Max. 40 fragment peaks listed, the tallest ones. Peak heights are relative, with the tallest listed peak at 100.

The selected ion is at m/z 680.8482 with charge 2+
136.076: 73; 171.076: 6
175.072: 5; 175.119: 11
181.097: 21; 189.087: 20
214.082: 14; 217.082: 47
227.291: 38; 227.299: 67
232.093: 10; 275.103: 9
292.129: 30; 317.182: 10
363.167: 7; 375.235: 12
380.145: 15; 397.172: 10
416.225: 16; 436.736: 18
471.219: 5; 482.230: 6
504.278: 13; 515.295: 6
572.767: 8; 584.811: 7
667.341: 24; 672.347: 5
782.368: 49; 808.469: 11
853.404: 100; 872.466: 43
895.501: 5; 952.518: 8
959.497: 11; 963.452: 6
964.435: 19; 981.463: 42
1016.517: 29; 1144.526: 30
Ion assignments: 175.119 -> y1, 416.225 -> y4, 515.295 -> y5, 872.466 -> y8, 436.736 -> y8++, 959.497 -> y9, 1016.517 -> y10, 175.072 -> b2, 232.093 -> b3, 808.469 -> y8-CH4SO, 895.501 -> y9-CH4SO, 952.518 -> y10-CH4SO, 584.811 -> y12-H2O++, 214.082 -> b3-H2O, 471.219 -> b6-H2O
Top candidate: SSGLGSPM[+15.9949]IVGSPR
Confidence in the match: 85%
Also possible: SSGLGSP[+15.9949]MIVGSPR, probability 10%
Modifications: oxidation on M8
Theoretical neutral mass: 1359.6816 Da
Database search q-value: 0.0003
From protein: Myeloid-associated differentiation marker (MYADM, Q96S97)
Protein positions: 17-30
Taxon: Homo sapiens
Termini: one end was not made by the enzyme

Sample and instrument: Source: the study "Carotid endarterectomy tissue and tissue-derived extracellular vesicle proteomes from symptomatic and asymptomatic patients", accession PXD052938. Organism of origin: Homo sapiens. For digestion, trypsin was used. The spectra come from Orbitrap Exploris 480, and fragmentation was by HCD.